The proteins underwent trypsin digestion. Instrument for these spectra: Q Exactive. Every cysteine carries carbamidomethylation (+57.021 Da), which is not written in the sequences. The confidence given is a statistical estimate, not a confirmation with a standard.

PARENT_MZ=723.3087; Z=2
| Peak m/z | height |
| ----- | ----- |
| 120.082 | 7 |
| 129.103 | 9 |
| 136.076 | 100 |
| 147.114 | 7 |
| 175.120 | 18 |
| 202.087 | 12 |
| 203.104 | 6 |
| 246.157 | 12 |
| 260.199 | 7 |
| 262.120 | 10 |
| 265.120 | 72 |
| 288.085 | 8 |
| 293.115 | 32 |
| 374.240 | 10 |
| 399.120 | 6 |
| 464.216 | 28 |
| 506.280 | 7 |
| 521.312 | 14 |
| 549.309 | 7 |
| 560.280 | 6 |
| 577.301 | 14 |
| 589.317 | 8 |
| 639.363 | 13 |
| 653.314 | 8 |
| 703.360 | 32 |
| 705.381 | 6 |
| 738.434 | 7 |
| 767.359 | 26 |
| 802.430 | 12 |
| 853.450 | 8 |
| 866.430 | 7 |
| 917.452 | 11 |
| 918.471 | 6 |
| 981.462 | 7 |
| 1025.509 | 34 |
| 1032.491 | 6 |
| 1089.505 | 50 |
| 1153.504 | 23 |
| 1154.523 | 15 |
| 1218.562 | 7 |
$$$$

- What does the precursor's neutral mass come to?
  1444.603 Da, i.e. (m/z − 1.00728) × 2.

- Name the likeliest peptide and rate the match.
  YEGDDVNM[Oxidation]M[Oxidation]LAR (prob. 99%)

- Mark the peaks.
  imm(Y) at 136.076 | y1 at 175.120 | y2 at 246.157 | a2 at 265.120 | int(GDD) at 288.085 | b2 at 293.115 | y4 at 506.280 | y5-CH4SO at 589.317 | y5 at 653.314 | y6-CH4SO at 703.360 | y6 at 767.359 | y7-CH4SO at 802.430 | y7 at 866.430 | y8-CH4SO at 917.452 | y8 at 981.462 | y9-CH4SO at 1032.491 | y10-CH4SO at 1089.505 | y10 at 1153.504